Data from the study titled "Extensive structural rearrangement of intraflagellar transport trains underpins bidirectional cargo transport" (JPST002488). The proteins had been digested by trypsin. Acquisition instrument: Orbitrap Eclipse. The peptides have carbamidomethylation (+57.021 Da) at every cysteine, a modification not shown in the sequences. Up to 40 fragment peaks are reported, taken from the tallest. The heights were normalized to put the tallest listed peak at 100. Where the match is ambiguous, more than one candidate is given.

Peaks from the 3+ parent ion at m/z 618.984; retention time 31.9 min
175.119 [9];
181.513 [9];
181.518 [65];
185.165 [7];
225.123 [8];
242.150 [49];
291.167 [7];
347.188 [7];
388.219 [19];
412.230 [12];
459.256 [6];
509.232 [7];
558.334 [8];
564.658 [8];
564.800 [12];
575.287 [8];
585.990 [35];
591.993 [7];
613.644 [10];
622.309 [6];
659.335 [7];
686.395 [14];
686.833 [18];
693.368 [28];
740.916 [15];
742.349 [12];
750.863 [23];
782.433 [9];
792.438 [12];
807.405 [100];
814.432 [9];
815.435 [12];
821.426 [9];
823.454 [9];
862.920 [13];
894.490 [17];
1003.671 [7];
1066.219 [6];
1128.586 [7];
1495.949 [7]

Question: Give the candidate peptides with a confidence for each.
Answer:
- LQLQEDYAAHQAQLAR - 0.99

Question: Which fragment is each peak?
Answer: 175.12 (y1), 225.12 (b2-NH3), 242.15 (b2), 412.23 (y7(2+)), 558.33 (y5), 564.80 (y10(2+)), 622.31 (y11(2+)), 686.40 (y6), 686.83 (y12(2+)), 742.35 (y13-NH3(2+)), 750.86 (y13(2+)), 807.41 (y14(2+)), 823.45 (y7), 862.92 (y15-NH3(2+)), 894.49 (y8), 1128.59 (y10)

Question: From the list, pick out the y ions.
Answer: y1, y5, y6, y7, y8, y10, y11, y12, y13 and y14.

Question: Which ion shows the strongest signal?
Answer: The ion y14(2+) gives the peak at m/z 807.405; it corresponds to the last 14 residues (LQEDYAAHQAQLAR), charge 2+.